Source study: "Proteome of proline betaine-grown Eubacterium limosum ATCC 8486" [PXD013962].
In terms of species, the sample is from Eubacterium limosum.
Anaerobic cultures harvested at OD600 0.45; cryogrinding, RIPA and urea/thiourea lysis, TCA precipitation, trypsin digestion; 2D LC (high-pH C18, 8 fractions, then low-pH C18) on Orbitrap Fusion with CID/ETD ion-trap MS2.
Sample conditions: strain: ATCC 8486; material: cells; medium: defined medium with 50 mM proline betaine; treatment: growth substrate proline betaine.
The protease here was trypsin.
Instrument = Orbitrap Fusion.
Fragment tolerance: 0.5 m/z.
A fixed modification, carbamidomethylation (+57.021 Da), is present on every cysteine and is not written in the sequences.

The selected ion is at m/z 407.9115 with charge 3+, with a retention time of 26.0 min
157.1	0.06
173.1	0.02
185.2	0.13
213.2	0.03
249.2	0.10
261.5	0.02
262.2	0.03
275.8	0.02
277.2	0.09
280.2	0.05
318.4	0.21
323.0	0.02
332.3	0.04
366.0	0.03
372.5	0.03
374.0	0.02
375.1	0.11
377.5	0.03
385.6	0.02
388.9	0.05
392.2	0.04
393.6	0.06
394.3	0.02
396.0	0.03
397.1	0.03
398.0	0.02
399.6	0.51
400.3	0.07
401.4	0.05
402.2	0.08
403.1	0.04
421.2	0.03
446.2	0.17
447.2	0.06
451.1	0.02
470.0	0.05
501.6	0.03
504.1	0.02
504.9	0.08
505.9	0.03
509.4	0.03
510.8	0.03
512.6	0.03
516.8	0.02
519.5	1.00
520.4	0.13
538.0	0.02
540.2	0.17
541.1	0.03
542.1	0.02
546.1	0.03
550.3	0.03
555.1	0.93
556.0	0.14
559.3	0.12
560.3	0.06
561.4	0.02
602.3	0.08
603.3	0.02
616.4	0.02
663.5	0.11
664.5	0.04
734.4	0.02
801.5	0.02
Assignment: IAVHEILAIDK
Probability: 0.99
Other candidates: none in contention
Mods: none | Elemental formula: C56H96N14O16 | Cleavages seen: 8 of 10 | Order taken from the database: V3-H4, D10-K11
Fragment matches:
157.1	0.06 a2
173.1	0.02 unknown
185.2	0.13 b2
213.2	0.03 unknown
249.2	0.10 unknown
261.5	0.02 unknown
262.2	0.03 y2
275.8	0.02 unknown
277.2	0.09 unknown
280.2	0.05 y5^2
318.4	0.21 unknown
323.0	0.02 unknown
332.3	0.04 b6^2
366.0	0.03 unknown
372.5	0.03 unknown
374.0	0.02 unknown
375.1	0.11 y3
377.5	0.03 unknown
385.6	0.02 unknown
388.9	0.05 unknown
392.2	0.04 unknown
393.6	0.06 unknown
394.3	0.02 unknown
396.0	0.03 unknown
397.1	0.03 unknown
398.0	0.02 unknown
399.6	0.51 unknown
400.3	0.07 unknown
401.4	0.05 unknown
402.2	0.08 prec-H2O^3
403.1	0.04 unknown
421.2	0.03 b4
446.2	0.17 y4
447.2	0.06 y4 isotope
451.1	0.02 unknown
470.0	0.05 unknown
501.6	0.03 unknown
504.1	0.02 unknown
504.9	0.08 unknown
505.9	0.03 unknown
509.4	0.03 unknown
510.8	0.03 unknown
512.6	0.03 unknown
516.8	0.02 unknown
519.5	1.00 y9^2
520.4	0.13 unknown
538.0	0.02 unknown
540.2	0.17 unknown
541.1	0.03 unknown
542.1	0.02 unknown
546.1	0.03 unknown
550.3	0.03 b5
555.1	0.93 y10^2
556.0	0.14 unknown
559.3	0.12 y5
560.3	0.06 y5 isotope
561.4	0.02 unknown
602.3	0.08 unknown
603.3	0.02 unknown
616.4	0.02 unknown
663.5	0.11 b6
664.5	0.04 b6 isotope
734.4	0.02 unknown
801.5	0.02 y7